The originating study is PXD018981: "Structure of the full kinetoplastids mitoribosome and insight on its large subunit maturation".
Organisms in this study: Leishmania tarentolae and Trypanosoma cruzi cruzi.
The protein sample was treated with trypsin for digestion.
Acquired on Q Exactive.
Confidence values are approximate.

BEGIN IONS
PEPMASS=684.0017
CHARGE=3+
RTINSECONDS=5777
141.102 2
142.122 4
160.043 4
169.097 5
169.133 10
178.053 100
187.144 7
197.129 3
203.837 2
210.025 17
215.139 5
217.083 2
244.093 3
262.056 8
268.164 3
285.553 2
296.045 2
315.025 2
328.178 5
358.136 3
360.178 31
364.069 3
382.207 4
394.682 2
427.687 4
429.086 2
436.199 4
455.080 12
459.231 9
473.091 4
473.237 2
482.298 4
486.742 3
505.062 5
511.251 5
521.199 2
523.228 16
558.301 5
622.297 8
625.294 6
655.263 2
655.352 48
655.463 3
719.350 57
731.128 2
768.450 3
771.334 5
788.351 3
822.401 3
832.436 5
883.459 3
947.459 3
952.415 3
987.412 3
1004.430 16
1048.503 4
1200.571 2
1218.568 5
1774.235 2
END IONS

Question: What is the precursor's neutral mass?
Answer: From (m/z − 1.00728) × 3 we get 2048.983 Da.

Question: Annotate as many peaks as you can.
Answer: {"a2+": 187.144, "b2-H2O+": 197.129, "b2+": 215.139, "internal PAV": 268.164, "y6-CH4SO++": 328.178, "internal NEN": 358.136, "y6++": 360.178, "internal PAVN": 382.207, "y3+": 436.199, "y4-CH4SO+": 459.231, "b5+": 482.298, "internal PAVNE": 511.251, "internal NENY": 521.199, "y4+": 523.228, "y5-CH4SO+": 558.301, "y5+": 622.297, "internal PAVNEN": 625.294, "y6-CH4SO+": 655.352, "y6+": 719.350, "b8-NH3+": 822.401, "y7+": 832.436, "y8-CH4SO+": 883.459, "y8+": 947.459, "y9+": 1048.503, "b11+": 1218.568}

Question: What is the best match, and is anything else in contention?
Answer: LTPAVNENYTDIPVSNM(ox)R (almost certain, 99%)

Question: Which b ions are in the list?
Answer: b2, b5 and b11.

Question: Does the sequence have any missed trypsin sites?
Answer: There are none.

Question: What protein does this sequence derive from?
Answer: dihydrolipoyllysine-residue acetyltransferase (ECC02_005820, A0A7J6Y4U5, Trypanosoma cruzi), residues 229 to 246 (shared; other genes: 1).